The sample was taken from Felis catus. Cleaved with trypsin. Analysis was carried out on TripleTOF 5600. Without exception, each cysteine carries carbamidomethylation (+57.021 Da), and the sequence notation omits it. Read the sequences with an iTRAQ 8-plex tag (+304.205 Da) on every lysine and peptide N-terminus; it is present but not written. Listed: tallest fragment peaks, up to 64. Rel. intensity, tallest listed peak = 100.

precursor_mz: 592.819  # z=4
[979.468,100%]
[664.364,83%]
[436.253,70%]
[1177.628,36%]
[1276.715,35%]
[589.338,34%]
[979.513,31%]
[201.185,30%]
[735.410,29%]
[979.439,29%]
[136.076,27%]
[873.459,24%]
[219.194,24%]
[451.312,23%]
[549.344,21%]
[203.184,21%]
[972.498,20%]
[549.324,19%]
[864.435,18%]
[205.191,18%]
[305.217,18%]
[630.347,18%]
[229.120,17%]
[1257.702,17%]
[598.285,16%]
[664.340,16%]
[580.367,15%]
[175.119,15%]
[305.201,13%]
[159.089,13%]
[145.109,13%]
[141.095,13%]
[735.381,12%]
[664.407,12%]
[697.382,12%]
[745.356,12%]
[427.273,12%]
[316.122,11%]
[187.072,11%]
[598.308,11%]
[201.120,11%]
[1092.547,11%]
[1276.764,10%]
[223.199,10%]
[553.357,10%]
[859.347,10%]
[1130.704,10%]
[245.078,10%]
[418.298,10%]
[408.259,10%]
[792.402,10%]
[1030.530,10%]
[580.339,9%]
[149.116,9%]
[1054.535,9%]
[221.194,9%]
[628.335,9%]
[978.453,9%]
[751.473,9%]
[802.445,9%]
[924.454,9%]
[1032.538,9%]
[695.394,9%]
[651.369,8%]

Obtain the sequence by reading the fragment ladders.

A neutral mass of 2367.247 Da follows from the precursor at m/z 592.819 with charge 4+.

Series: y; read from: C-terminus; start: water plus a proton (19.018):
y1 451.312: +432.294 = K(+304.21)
y2 580.367: +129.055 = E
y3 695.394: +115.027 = D
y(n) 1276.715: +581.321 = a gap, not read here
From the end of the y ladder to the whole peptide (MH+): 1091.54 = a gap, not read here

Reading the b ions from the N-terminus, with a proton (1.007) as the start:
b1 436.253: +435.246 = M with the terminal +304.21
b2 549.344: +113.091 = L/I
b3 664.364: +115.020 = D
b4 735.410: +71.046 = A
b5 864.435: +129.025 = E
b6 979.468: +115.033 = D
b7 1092.547: +113.079 = L/I

Sequence with mass gaps: MLDAEDL<gap 581.321>DEK. L is written for L/I.

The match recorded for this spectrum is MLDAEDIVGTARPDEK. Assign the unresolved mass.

VGTARP weighs 581.329, for the gap of 581.321.
The whole peptide comes to 2367.257 Da, against 2367.247 measured.

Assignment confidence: firm, 99%
Peak annotations: 187.072 (internal DA), 245.078 (internal ED), 408.259 (a1+), 436.253 (b1+), 451.312 (y1+), 549.344 (b2+), 580.367 (y2+), 589.338 (y8++), 630.347 (y9-NH3++), 664.364 (b3+), 695.394 (y3+), 735.410 (b4+), 864.435 (b5+), 979.468 (b6+), 1092.547 (b7+), 1177.628 (y8+), 1276.715 (y9+)